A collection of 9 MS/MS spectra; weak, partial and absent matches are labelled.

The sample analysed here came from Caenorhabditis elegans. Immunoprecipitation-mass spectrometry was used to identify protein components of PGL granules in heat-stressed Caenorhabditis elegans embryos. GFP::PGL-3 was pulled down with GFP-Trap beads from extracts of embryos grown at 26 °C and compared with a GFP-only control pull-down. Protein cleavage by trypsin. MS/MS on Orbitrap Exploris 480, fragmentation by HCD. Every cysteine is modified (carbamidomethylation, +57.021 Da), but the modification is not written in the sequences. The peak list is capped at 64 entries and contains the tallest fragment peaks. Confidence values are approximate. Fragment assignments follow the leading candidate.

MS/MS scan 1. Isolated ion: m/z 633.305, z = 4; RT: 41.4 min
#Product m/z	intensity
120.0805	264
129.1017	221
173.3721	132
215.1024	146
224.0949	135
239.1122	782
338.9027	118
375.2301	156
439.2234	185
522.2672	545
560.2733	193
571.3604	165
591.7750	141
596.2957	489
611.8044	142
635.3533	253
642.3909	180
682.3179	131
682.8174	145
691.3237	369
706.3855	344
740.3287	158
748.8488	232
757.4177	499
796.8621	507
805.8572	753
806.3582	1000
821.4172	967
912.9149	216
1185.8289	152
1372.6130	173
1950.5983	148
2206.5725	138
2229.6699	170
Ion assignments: 375.23 -> y3 +SLR; 522.27 -> y4 +M(ox); 635.35 -> y5 +L; 706.39 -> y6 +A; 821.42 -> y7 +D; 239.11 -> b2 +TH; 439.22 -> b4 +TV; 560.27 -> b12++; 691.32 -> b14++ +FD; 805.86 -> b16++ +ND; 912.91 -> b18++ +VD; 642.39 -> y6-CH4SO; 757.42 -> y7-CH4SO; 682.32 -> b14-H2O++; 796.86 -> b16-H2O++; 215.10 -> int(DV); 120.08 -> F immonium; 682.82 -> b14-H2O++ 13C; 806.36 -> b16++ 13C
Candidates:
* THTVTSGVAHGAFDNDVDALM(ox)SLR [90%]
Calculated monoisotopic mass: 2529.1918 Da
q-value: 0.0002
Measured neutral mass: 2529.191 Da
Order not shown by the fragments: T1-H2, T3-V4, T5-A12, F13-D14, N15-D16, S22-R24

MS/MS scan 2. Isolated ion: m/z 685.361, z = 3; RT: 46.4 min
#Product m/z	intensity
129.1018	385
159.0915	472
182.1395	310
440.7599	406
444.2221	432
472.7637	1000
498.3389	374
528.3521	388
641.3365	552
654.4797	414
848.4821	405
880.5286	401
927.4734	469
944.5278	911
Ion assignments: 498.34 -> y4; 944.53 -> y8; 472.76 -> y8++; 641.34 -> b6; 880.53 -> y8-CH4SO
Candidates:
* TFHALALDGPSPTM(ox)TPILR [60%]
* another sequence or form [40%]
Measured neutral mass: 2053.061 Da

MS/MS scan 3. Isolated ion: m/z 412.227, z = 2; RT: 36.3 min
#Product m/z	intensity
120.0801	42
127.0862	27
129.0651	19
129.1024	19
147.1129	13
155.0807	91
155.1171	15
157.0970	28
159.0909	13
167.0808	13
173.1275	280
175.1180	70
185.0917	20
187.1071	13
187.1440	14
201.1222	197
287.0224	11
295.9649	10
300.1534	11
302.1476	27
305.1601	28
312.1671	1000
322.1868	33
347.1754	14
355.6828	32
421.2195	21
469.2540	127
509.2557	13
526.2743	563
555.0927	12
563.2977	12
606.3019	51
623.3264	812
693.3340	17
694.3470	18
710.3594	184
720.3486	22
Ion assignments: 175.12 -> y1 +R; 322.19 -> y2 +F; 469.25 -> y3 +F; 526.27 -> y4 +G; 623.33 -> y5 +P; 312.17 -> y5++; 710.36 -> y6 +S; 355.68 -> y6++; 201.12 -> b2 +IS; 305.16 -> y2-NH3; 606.30 -> y5-NH3; 693.33 -> y6-NH3; 173.13 -> a2; 127.09 -> int(PG-CO); 155.08 -> int(PG); 157.10 -> int(SP-CO); 167.08 -> int(SP-H2O); 185.09 -> int(SP); 302.15 -> int(PGF); 120.08 -> F immonium
Candidates:
* ISPGFFR [99%]
Calculated monoisotopic mass: 822.4388 Da
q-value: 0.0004
Measured neutral mass: 822.439 Da
Order not shown by the fragments: none

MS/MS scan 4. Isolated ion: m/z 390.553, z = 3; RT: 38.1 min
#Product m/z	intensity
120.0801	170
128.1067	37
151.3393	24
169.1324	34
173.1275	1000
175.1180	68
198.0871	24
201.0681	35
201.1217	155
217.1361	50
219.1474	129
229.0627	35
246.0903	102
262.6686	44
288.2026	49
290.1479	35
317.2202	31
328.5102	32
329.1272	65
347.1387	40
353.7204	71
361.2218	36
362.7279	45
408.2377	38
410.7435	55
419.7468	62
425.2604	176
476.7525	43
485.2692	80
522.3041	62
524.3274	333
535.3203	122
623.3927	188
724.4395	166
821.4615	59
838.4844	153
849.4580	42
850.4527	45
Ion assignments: 175.12 -> y1 +R; 288.20 -> y2 +L; 425.26 -> y3 +H; 524.33 -> y4 +V; 262.67 -> y4++; 623.39 -> y5 +V; 724.44 -> y6 +T; 362.73 -> y6++; 838.48 -> y7 +N; 419.75 -> y7++; 485.27 -> y8++ +M; 201.12 -> b2 +SL; 408.24 -> y3-NH3; 353.72 -> y6-H2O++; 821.46 -> y7-NH3; 410.74 -> y7-H2O++; 476.75 -> y8-NH3++; 173.13 -> a2; 246.09 -> int(MN); 329.13 -> int(MNT-H2O); 347.14 -> int(MNT)
Candidates:
* SLMNTVVHLR [99%]
Calculated monoisotopic mass: 1168.6387 Da
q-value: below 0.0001
Measured neutral mass: 1168.637 Da
Order not shown by the fragments: S1-L2

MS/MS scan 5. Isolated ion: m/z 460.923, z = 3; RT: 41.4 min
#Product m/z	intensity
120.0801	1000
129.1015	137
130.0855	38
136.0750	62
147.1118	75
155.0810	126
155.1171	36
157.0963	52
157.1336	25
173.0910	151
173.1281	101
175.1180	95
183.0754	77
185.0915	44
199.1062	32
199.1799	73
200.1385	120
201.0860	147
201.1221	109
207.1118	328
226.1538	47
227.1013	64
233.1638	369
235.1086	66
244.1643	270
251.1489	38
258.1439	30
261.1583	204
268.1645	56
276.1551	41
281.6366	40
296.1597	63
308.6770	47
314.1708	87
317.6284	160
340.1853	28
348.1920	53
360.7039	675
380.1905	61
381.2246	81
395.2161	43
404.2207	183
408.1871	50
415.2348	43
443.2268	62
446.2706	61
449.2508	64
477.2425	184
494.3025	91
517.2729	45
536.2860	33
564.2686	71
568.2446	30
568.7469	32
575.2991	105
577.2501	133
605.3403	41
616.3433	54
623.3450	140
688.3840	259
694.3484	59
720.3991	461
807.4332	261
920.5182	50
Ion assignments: 147.11 -> y1 +K; 244.16 -> y2 +P; 381.22 -> y3 +H; 494.30 -> y4 +L; 623.35 -> y5 +E; 720.40 -> y6 +P; 360.70 -> y6++; 807.43 -> y7 +S; 404.22 -> y7++; 920.52 -> y8 +L; 201.09 -> b2 +EA; 314.17 -> b3 +L; 129.10 -> y1-H2O; 130.09 -> y1-NH3; 226.15 -> y2-H2O; 605.34 -> y5-H2O; 395.22 -> y7-H2O++; 183.08 -> b2-H2O; 296.16 -> b3-H2O; 443.23 -> b4-H2O; 173.09 -> a2; 157.10 -> int(SP-CO); 173.13 -> int(LS-CO); 185.09 -> int(SP); 199.11 -> int(PE-CO); 201.12 -> int(LS); 227.10 -> int(PE); 233.16 -> int(LF-CO); 251.15 -> int(LH); 261.16 -> int(LF); 340.19 -> int(PEL); 348.19 -> int(FLS); 380.19 -> int(ELH); 477.24 -> int(PELH); 120.08 -> F immonium
Candidates:
* EALFLSPELHPK [99%]
Calculated monoisotopic mass: 1379.7449 Da
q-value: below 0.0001
Measured neutral mass: 1379.747 Da
Order not shown by the fragments: E1-A2

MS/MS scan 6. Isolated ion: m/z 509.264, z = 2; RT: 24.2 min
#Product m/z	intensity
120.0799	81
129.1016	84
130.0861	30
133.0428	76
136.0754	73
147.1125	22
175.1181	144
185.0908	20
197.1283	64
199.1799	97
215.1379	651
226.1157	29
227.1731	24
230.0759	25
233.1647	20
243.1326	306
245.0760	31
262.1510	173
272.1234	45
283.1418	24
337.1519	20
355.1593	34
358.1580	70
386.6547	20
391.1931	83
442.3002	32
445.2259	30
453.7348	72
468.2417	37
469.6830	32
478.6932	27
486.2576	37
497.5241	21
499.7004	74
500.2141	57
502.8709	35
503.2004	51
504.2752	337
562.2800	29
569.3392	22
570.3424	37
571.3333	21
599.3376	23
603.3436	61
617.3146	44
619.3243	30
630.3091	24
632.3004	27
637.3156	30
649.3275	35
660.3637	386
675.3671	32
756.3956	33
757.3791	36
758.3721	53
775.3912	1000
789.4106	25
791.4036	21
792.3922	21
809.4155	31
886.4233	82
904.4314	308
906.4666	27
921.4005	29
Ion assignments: 175.12 -> y1 +R; 262.15 -> y2 +S; 391.19 -> y3 +E; 504.28 -> y4 +L; 603.34 -> y5 +V; 660.36 -> y6 +G; 775.39 -> y7 +D; 904.43 -> y8 +E; 243.13 -> b2 +LE; 358.16 -> b3 +D; 757.38 -> y7-H2O; 886.42 -> y8-H2O; 215.14 -> a2; 245.08 -> int(ED); 272.12 -> int(DGV)
Candidates:
* LEDGVLESR [99%]
Calculated monoisotopic mass: 1016.5138 Da
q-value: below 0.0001
Measured neutral mass: 1016.513 Da
Order not shown by the fragments: none

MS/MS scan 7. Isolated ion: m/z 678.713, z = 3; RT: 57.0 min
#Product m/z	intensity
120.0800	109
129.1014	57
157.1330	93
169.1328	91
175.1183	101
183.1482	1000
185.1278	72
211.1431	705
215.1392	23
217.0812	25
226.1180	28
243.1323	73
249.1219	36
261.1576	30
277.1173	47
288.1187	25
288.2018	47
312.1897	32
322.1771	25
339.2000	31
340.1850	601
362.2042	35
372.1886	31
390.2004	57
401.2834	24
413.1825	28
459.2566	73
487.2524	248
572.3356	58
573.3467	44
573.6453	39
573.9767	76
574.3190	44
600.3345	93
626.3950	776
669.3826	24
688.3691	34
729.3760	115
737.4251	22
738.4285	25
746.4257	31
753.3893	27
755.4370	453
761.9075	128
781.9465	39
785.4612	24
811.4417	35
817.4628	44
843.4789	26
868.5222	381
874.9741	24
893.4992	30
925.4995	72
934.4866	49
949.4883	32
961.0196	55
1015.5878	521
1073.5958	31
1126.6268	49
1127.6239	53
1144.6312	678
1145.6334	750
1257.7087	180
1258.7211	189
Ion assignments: 746.43 -> y13++; 781.95 -> y14++ +A; 817.46 -> y15++ +A; 874.97 -> y16++ +D; 925.50 -> y17++ +T; 961.02 -> y18++ +A; 185.13 -> b2 +LA; 129.10 -> y1-H2O; 737.43 -> y13-H2O++; 785.46 -> y15-CH4SO++; 893.50 -> y17-CH4SO++; 157.13 -> a2
Candidates:
* LATDAASTILKVDQIIM(ox)SK [90%]
Calculated monoisotopic mass: 2033.1078 Da
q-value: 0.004
Measured neutral mass: 2033.117 Da
Order not shown by the fragments: S7-K19

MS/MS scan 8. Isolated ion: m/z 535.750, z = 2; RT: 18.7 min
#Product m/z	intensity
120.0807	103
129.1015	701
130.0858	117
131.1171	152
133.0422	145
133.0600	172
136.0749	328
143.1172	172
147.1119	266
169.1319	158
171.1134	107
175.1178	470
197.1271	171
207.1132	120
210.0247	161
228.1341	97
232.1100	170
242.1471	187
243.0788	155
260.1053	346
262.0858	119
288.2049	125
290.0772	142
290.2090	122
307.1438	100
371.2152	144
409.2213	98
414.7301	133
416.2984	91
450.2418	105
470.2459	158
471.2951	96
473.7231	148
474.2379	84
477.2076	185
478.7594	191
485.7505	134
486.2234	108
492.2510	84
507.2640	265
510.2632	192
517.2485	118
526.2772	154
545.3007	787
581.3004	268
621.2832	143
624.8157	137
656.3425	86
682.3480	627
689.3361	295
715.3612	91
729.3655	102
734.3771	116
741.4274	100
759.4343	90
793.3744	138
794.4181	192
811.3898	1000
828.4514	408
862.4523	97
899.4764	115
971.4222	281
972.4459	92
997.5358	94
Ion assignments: 175.12 -> y1 +R; 409.22 -> y3 +SF; 510.26 -> y4 +T; 581.30 -> y5 +A; 682.35 -> y6 +T; 811.39 -> y7 +E; 971.42 -> y8 +C; 260.11 -> b2 +VC; 492.25 -> y4-H2O; 793.37 -> y7-H2O; 477.21 -> y8-H2O++; 232.11 -> a2; 120.08 -> F immonium; 133.04 -> C(cam) immonium
Candidates:
* VCETATSFR [99%]
Calculated monoisotopic mass: 1069.4862 Da
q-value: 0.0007
Measured neutral mass: 1069.485 Da
Order not shown by the fragments: S7-F8

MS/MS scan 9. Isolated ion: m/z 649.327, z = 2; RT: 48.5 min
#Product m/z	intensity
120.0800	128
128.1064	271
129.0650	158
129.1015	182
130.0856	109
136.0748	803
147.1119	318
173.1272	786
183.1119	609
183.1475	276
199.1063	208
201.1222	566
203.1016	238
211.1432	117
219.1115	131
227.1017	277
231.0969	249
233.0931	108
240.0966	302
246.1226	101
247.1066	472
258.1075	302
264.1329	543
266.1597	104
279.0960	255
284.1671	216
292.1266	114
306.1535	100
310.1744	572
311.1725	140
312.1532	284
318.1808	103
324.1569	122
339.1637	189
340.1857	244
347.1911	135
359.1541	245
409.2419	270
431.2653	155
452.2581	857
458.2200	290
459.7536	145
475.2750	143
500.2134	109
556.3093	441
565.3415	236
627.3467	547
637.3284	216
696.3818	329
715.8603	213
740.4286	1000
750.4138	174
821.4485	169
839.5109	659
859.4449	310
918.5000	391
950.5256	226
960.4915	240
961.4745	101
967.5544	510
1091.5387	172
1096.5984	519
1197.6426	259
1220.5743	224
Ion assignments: 637.33 -> y5; 750.41 -> y6 +I; 821.45 -> y7 +A; 918.50 -> y8 +P; 459.75 -> y8++; 279.10 -> b2 +YD; 120.08 -> F immonium; 136.07 -> Y immonium
Candidates:
* YDTPAIFDISR [90%]
Calculated monoisotopic mass: 1296.6350 Da
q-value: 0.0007
Measured neutral mass: 1296.639 Da
Order not shown by the fragments: Y1-D2, F7-R11